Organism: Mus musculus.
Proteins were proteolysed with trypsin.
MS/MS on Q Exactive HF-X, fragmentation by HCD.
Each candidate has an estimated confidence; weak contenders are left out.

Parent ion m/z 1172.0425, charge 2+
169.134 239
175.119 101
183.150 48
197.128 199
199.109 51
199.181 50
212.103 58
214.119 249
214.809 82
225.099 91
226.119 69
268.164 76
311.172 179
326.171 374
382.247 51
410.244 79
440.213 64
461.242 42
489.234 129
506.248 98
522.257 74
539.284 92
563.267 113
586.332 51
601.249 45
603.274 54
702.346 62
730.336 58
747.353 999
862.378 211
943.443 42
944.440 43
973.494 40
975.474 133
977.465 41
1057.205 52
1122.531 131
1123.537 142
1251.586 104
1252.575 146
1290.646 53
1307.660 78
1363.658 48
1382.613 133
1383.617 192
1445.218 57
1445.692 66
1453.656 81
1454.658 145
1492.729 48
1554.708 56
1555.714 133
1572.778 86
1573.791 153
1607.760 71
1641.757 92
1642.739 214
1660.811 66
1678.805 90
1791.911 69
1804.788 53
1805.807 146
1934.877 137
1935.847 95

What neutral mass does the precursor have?
2342.070 Da = 2 × (m/z − 1.00728).

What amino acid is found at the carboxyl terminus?
It is lysine (K).

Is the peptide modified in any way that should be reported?
Nope.

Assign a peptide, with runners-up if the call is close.
1. VNPVEYSTAMEFLDPSGPMMK - 0.99

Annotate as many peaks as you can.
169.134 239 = int PV-CO
175.119 101 = ?
183.150 48 = ?
197.128 199 = int PV
199.109 51 = ?
199.181 50 = ?
212.103 58 = int NP
214.119 249 = b2
214.809 82 = ?
225.099 91 = ?
226.119 69 = ?
268.164 76 = ?
311.172 179 = b3
326.171 374 = int PVE
382.247 51 = a4
410.244 79 = b4
440.213 64 = int NPVE
461.242 42 = ?
489.234 129 = int PVEY
506.248 98 = y4
522.257 74 = b5-NH3
539.284 92 = b5
563.267 113 = y5
586.332 51 = ?
601.249 45 = int PSGPMM
603.274 54 = ?
702.346 62 = b6
730.336 58 = y7-NH3
747.353 999 = y7
862.378 211 = y8
943.443 42 = b9-H2O
944.440 43 = b9-NH3
973.494 40 = ?
975.474 133 = y9
977.465 41 = ?
1057.205 52 = ?
1122.531 131 = y10
1123.537 142 = y10 isotope
1251.586 104 = y11
1252.575 146 = ?
1290.646 53 = ?
1307.660 78 = ?
1363.658 48 = ?
1382.613 133 = y12
1383.617 192 = y12 isotope
1445.218 57 = ?
1445.692 66 = ?
1453.656 81 = y13
1454.658 145 = ?
1492.729 48 = ?
1554.708 56 = y14
1555.714 133 = ?
1572.778 86 = ?
1573.791 153 = ?
1607.760 71 = ?
1641.757 92 = y15
1642.739 214 = ?
1660.811 66 = ?
1678.805 90 = ?
1791.911 69 = ?
1804.788 53 = y16
1805.807 146 = ?
1934.877 137 = b18
1935.847 95 = ?

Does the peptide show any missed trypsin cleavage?
Missed cleavages: none.